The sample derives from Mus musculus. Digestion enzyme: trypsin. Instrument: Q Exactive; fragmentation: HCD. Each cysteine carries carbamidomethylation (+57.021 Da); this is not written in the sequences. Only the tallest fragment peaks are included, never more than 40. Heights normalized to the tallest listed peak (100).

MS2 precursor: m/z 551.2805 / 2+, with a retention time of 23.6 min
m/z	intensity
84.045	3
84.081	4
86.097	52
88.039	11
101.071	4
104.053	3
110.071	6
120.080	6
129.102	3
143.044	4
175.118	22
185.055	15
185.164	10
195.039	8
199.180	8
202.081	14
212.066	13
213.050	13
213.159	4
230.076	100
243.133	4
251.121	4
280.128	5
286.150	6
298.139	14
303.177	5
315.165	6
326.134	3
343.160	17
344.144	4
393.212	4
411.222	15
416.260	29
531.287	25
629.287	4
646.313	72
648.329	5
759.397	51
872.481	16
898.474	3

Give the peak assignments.
y1 +R = 175.12; y2 +Q = 303.18; y3 +L = 416.26; y4 +D = 531.29; y5 +D = 646.31; y6 +I = 759.40; y7 +L = 872.48; b2 +DN = 230.08; b3 +L = 343.16; y2-NH3 = 286.15; y5-NH3 = 629.29; b2-H2O = 212.07; b2-NH3 = 213.05; b3-NH3 = 326.13; a1 = 88.04; a2 = 202.08; a3 = 315.17; IDD internal = 344.14; imm(Q-NH3) = 84.05; imm(L/I) = 86.10; imm(Q) = 101.07

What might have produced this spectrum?
  DNLIDDLQR - very high, 99%

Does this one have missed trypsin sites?
The peptide contains none.

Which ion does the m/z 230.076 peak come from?
The peak at m/z 230.076 belongs to b2, i.e. the first 2 residues (DN), charge 1+.